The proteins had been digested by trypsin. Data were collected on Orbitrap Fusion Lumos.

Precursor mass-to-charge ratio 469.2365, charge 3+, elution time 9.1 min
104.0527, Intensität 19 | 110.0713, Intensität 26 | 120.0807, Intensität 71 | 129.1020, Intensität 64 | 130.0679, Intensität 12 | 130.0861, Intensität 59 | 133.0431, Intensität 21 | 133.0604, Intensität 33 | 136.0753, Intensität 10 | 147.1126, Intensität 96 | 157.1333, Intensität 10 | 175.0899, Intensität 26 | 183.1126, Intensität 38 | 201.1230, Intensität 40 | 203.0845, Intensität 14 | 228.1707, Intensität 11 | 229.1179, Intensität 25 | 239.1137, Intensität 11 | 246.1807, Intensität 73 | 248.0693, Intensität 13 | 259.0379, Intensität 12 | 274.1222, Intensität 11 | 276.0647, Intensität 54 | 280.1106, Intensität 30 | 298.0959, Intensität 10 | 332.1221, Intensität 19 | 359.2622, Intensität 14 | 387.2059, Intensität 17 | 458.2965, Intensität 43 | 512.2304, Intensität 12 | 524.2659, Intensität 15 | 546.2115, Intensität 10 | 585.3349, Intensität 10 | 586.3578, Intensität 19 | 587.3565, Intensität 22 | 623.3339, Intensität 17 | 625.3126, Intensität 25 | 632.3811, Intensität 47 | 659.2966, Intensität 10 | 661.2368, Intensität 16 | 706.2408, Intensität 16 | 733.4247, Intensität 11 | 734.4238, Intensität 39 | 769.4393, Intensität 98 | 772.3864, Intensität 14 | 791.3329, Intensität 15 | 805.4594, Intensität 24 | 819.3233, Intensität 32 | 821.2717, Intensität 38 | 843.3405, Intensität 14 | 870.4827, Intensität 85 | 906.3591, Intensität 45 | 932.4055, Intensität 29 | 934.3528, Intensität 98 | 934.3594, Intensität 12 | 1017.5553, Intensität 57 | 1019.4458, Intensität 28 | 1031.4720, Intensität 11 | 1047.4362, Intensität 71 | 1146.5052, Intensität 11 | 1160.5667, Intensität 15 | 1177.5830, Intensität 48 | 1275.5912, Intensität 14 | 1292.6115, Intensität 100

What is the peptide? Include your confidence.
LDC(cam)FTHC(cam)LIVK
Conf.: almost certain

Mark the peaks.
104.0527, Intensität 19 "?" | 110.0713, Intensität 26 "imm(H)" | 120.0807, Intensität 71 "imm(F)" | 129.1020, Intensität 64 "y1-H2O+" | 130.0679, Intensität 12 "?" | 130.0861, Intensität 59 "y1-NH3+" | 133.0431, Intensität 21 "imm(C(cam))" | 133.0604, Intensität 33 "?" | 136.0753, Intensität 10 "?" | 147.1126, Intensität 96 "y1+" | 157.1333, Intensität 10 "?" | 175.0899, Intensität 26 "?" | 183.1126, Intensität 38 "?" | 201.1230, Intensität 40 "a2+" | 203.0845, Intensität 14 "?" | 228.1707, Intensität 11 "y2-H2O+" | 229.1179, Intensität 25 "b2+" | 239.1137, Intensität 11 "int. TH" | 246.1807, Intensität 73 "y2+" | 248.0693, Intensität 13 "int. DC(cam)-CO" | 259.0379, Intensität 12 "?" | 274.1222, Intensität 11 "int. C(cam)L" | 276.0647, Intensität 54 "int. DC(cam)" | 280.1106, Intensität 30 "?" | 298.0959, Intensität 10 "int. HC(cam)" | 332.1221, Intensität 19 "?" | 359.2622, Intensität 14 "y3+" | 387.2059, Intensität 17 "int. C(cam)LI" | 458.2965, Intensität 43 "?" | 512.2304, Intensität 12 "int. THC(cam)L" | 524.2659, Intensität 15 "int. HC(cam)LI" | 546.2115, Intensität 10 "int. C(cam)FTH" | 585.3349, Intensität 10 "?" | 586.3578, Intensität 19 "?" | 587.3565, Intensität 22 "?" | 623.3339, Intensität 17 "?" | 625.3126, Intensität 25 "?" | 632.3811, Intensität 47 "y5+" | 659.2966, Intensität 10 "?" | 661.2368, Intensität 16 "?" | 706.2408, Intensität 16 "?" | 733.4247, Intensität 11 "?" | 734.4238, Intensität 39 "?" | 769.4393, Intensität 98 "y6+" | 772.3864, Intensität 14 "?" | 791.3329, Intensität 15 "?" | 805.4594, Intensität 24 "?" | 819.3233, Intensität 32 "?" | 821.2717, Intensität 38 "?" | 843.3405, Intensität 14 "?" | 870.4827, Intensität 85 "y7+" | 906.3591, Intensität 45 "a7+" | 932.4055, Intensität 29 "?" | 934.3528, Intensität 98 "b7+" | 934.3594, Intensität 12 "?" | 1017.5553, Intensität 57 "y8+" | 1019.4458, Intensität 28 "a8+" | 1031.4720, Intensität 11 "?" | 1047.4362, Intensität 71 "b8+" | 1146.5052, Intensität 11 "?" | 1160.5667, Intensität 15 "y9-NH3+" | 1177.5830, Intensität 48 "y9+" | 1275.5912, Intensität 14 "y10-NH3+" | 1292.6115, Intensität 100 "y10+"

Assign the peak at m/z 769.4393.
The signal at m/z 769.4393 is annotated y6+: the last 6 residues (HCLIVK), charge 1+.

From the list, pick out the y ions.
y1, y2, y3, y5, y6, y7, y8, y9 and y10.

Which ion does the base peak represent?
Assignment for m/z 1292.6115: y10+, i.e. the last 10 residues (DCFTHCLIVK), charge 1+.